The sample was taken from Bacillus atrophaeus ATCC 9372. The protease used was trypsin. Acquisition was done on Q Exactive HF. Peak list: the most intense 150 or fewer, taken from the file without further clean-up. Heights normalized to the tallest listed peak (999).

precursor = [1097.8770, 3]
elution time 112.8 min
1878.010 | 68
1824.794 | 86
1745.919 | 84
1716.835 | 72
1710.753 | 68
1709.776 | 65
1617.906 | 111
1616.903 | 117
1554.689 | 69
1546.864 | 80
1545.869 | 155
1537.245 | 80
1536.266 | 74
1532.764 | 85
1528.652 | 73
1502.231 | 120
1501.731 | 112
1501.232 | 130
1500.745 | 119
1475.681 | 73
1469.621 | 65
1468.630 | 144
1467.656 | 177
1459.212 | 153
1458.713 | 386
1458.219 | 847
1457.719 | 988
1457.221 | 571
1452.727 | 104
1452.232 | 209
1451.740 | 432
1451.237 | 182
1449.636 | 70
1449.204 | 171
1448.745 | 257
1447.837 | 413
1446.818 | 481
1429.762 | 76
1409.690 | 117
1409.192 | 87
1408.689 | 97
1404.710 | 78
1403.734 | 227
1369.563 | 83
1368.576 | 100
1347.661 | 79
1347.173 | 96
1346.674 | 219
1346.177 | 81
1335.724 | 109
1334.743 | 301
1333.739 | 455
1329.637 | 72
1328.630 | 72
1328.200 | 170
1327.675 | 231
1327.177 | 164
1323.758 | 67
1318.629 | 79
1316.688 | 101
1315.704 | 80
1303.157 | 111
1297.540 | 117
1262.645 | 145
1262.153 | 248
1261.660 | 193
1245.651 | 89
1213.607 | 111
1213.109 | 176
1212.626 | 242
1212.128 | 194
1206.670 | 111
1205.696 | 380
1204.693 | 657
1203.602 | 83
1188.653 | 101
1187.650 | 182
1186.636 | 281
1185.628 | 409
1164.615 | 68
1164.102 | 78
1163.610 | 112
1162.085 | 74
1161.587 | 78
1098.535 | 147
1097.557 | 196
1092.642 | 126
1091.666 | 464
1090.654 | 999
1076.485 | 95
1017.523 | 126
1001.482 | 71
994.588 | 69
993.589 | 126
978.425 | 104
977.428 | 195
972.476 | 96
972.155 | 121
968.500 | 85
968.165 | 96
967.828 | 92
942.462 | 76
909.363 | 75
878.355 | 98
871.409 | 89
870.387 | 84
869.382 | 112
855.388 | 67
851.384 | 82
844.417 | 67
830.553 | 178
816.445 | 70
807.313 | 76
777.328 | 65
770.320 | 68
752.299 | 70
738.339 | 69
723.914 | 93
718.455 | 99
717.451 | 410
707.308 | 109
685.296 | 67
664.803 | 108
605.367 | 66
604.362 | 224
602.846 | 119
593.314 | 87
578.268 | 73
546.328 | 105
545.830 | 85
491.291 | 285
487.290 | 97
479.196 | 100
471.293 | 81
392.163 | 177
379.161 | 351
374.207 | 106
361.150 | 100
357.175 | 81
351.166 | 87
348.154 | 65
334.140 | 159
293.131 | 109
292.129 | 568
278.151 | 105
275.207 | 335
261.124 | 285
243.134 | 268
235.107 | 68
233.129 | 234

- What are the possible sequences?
  GYASPYMVTDSDKMEAVLENPYILITDKK - 0.99

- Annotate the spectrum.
  275.207: y2 +KK | 491.291: y4 +TD | 604.362: y5 +I | 717.451: y6 +L | 993.589: y8 +YI | 1090.654: y9 +P | 545.830: y9²⁺ | 1204.693: y10 +N | 602.846: y10²⁺ | 1333.739: y11 +E | 1446.818: y12 +L | 723.914: y12²⁺ | 1545.869: y13 +V | 1616.903: y14 +A | 1161.587: y20²⁺ | 1212.128: y21²⁺ +T | 1261.660: y22²⁺ +V | 1327.177: y23²⁺ +M | 1408.689: y24²⁺ +Y | 1457.221: y25²⁺ +P | 1500.745: y26²⁺ +S | 1536.266: y27²⁺ +A | 292.129: b3 +GYA | 379.161: b4 +S | 770.320: b7 +PYM | 869.382: b8 +V | 1315.704: y11-H2O | 1316.688: y11-NH3 | 1203.602: y21-NH3²⁺ | 1448.745: y25-NH3²⁺ | 361.150: b4-H2O | 752.299: b7-H2O | 851.384: b8-H2O | 1528.652: b14-H2O | 351.166: a4 | 233.129: int PY-CO | 235.107: int YA | 243.134: int LE | 261.124: int PY | 348.154: int SPY | 357.175: int LEN | 374.207: int PYI | 392.163: int PYM | 479.196: int SPYM | 487.290: int PYIL | 707.308: int PYMVTD | 293.131: b3 isotope | 546.328: y9²⁺ isotope | 605.367: y5 isotope | 718.455: y6 isotope | 870.387: b8 isotope | 994.588: y8 isotope | 1091.666: y9 isotope | 1162.085: y20²⁺ isotope | 1205.696: y10 isotope | 1212.626: y21²⁺ isotope | 1262.153: y22²⁺ isotope | 1262.645: y22²⁺ 2nd isotope | 1327.675: y23²⁺ isotope | 1334.743: y11 isotope | 1409.192: y24²⁺ isotope | 1409.690: y24²⁺ 2nd isotope | 1457.719: y25²⁺ isotope | 1458.219: y25²⁺ 2nd isotope | 1458.713: y25²⁺ 3rd isotope | 1546.864: y13 isotope | 1617.906: y14 isotope

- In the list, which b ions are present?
  b3, b4, b7 and b8.

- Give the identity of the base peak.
  m/z: 1090.654 | Ion: y9 | Description: the last 9 residues (PYILITDKK), charge 1+

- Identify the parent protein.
  Chaperonin GroEL (groEL, A0ABM5LTA9), residues 196 to 224.

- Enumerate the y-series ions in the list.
  y2, y4, y5, y6, y8, y9, y10, y11, y12, y13, y14, y20, y21, y22, y23, y24, y25, y26 and y27.